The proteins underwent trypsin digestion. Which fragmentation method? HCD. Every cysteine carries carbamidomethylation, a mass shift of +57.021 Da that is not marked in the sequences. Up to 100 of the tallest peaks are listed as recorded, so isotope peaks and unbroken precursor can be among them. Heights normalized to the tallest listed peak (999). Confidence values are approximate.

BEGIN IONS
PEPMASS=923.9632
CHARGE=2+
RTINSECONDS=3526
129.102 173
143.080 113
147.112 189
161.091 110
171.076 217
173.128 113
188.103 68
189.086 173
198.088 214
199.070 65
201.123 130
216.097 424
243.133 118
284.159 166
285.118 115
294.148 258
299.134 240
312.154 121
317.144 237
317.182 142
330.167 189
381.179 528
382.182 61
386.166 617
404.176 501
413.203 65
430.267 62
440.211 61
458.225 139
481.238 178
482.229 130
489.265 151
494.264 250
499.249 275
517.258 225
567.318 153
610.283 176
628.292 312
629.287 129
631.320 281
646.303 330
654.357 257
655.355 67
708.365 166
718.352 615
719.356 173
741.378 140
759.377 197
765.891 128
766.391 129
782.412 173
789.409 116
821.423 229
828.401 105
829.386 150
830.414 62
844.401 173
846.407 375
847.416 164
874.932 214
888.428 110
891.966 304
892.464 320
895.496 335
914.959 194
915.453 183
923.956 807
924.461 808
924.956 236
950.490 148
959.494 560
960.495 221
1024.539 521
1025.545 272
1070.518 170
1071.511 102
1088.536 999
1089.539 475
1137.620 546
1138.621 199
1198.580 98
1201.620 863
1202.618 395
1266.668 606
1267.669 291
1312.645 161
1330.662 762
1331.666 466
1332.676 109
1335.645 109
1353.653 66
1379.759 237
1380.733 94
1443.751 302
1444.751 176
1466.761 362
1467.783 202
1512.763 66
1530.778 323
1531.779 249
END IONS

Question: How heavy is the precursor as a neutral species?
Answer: Using (m/z − 1.00728) × 2, the mass is 1845.912 Da.

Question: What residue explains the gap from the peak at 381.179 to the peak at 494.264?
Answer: Taking the difference yields 113.085, in agreement with leucine or isoleucine (L/I), residue mass 113.084.

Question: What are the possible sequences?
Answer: TSQSLEIELQSHLSM[Oxidation]K
How sure: 99%

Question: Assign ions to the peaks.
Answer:
ion	m/z
y9	1088.536
y10	1201.620
prec(2+) M+1	924.461
prec(2+)	923.956
y11	1330.662
b4-H2O	386.166
y6	718.352
y11-CH4SO	1266.668
y8	959.494
y10-CH4SO	1137.620
y3	381.179
y9-CH4SO	1024.539
b4	404.176
y9 M+1	1089.539
y11 M+1	1331.666
internal SQ	216.097
y10 M+1	1202.618
y7	846.407
y8-CH4SO	895.496
b6	646.303
y13	1530.778
prec-CH4SO(2+) M+1	892.464
b6-H2O	628.292
prec-CH4SO(2+)	891.966
y12	1443.751
y11-CH4SO M+1	1267.669
y5	631.320
b5-H2O	499.249
y9-CH4SO M+1	1025.545
y2	294.148
y6-CH4SO	654.357
y4	494.264
y13 M+1	1531.779
b3-H2O	299.134
b3	317.144
prec(2+) M+2	924.956
b5	517.258
y8 M+1	960.495
b2-H2O	171.076
internal SQ-H2O	198.088
y10-CH4SO M+1	1138.621
prec-H2O(2+)	914.959
internal SLE	330.167
y1	147.112
prec-H2O(2+) M+1	915.453
y12 M+1	1444.751
y6 M+1	719.356
y7-CH4SO	782.412
y1-H2O	129.102
b2	189.086
y9-H2O	1070.518
y7 M+1	847.416
y11-H2O	1312.645
a5	489.265
y7-NH3	829.386
y3-CH4SO	317.182
b7-H2O	741.378
internal QSLE	458.225
internal SL	201.123
y13(2+) M+1	766.391
y13(2+)	765.891
internal SLE-H2O	312.154
internal LE	243.133
internal SL-CO	173.128
a2	161.091
b8	888.428
y11 M+2	1332.676
b12-H2O	1335.645
y7-H2O	828.401
b11-H2O	1198.580
internal SQ-CO	188.103
y6-CH4SO M+1	655.355
b12	1353.653
y13-H2O	1512.763
y4-CH4SO	430.267
y3 M+1	382.182

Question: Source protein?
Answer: Keratin, type I cytoskeletal 20 (KRT20, P35900), residues 292 to 307.

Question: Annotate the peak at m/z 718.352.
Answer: The peak at m/z 718.352 comes from y6, that is, the last 6 residues (SHLSMK), charge 1+.